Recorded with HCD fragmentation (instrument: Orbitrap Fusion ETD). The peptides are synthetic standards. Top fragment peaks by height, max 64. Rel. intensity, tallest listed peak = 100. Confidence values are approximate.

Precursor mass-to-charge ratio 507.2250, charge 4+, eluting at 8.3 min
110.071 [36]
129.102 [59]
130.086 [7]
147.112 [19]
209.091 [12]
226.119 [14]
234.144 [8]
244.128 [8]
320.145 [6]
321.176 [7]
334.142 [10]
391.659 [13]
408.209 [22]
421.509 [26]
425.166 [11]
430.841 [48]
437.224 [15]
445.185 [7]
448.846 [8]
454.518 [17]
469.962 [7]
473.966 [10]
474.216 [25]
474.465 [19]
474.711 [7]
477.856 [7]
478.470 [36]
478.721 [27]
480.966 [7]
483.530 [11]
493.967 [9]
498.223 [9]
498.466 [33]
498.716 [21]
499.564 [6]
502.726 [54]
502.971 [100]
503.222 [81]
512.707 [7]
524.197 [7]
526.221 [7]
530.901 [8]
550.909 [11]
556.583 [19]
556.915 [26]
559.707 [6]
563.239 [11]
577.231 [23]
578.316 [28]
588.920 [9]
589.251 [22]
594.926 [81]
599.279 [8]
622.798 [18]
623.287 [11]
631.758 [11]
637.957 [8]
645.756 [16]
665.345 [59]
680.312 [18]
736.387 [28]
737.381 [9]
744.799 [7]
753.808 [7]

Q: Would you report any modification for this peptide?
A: Modifications to report: none.

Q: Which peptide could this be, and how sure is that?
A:
- DKDGNHDNQEHASGISSSK (99%)

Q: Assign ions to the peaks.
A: y1 147.11, y2 234.14, y3 321.18, y4 408.21, y6 578.32, y7 665.35, y8 736.39, y9++ 437.22, y12++ 622.80, y13++ 680.31, y14+++ 499.56, y16+++ 556.58, y17+++ 594.93, y18++++ 478.47, b2 244.13, b6++ 334.14, b7++ 391.66, b9++ 512.71, b10++ 577.23, b11++ 645.76, b11+++ 430.84, b12+++ 454.52, b13+++ 483.53, y1-H2O 129.10, y1-NH3 130.09, b2-H2O 226.12, b14-NH3++ 744.80, parent-H2O++++ 502.73, parent-NH3++++ 502.97, imm. H 110.07, y18++++ iso1 478.72, parent-NH3++++ iso1 503.22, y16+++ iso1 556.92, y8 iso1 737.38